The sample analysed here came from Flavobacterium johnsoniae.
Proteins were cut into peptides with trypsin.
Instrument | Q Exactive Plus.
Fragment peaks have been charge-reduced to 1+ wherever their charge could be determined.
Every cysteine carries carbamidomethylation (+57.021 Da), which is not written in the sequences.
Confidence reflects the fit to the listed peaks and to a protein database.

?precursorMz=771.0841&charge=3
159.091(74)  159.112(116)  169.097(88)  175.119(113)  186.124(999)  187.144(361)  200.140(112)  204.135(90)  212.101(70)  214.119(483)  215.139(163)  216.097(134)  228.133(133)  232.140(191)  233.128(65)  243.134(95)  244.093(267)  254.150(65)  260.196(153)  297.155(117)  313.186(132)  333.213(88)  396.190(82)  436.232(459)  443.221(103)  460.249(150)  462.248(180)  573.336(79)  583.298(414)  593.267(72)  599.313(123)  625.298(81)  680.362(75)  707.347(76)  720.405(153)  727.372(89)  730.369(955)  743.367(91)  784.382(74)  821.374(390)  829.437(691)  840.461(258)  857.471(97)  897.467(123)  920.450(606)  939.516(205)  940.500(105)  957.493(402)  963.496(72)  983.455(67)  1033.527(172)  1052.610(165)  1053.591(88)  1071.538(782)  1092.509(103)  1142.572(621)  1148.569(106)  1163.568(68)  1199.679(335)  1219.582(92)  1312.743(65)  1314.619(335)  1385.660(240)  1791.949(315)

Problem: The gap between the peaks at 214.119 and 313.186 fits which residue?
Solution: The difference is 99.067, which corresponds to valine (V), residue mass 99.068.

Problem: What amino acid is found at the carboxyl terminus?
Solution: K, lysine.

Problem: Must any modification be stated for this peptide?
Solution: No, none.

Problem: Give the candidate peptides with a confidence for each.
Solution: NVVGTQGNQTLFLVIQHSDLK
Posterior probability: 0.99

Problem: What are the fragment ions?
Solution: 186.124 a2 | 214.119 b2 | 1199.679 y10 | 840.461 y7 | 939.516 y8 | 462.248 y4 | 1052.610 y9 | 260.196 y2 | 313.186 b3 | 599.313 b6 | 727.372 y6 | 1312.743 y11

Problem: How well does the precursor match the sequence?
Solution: Since the calculated m/z is 771.0850, the error works out to -1.2 ppm.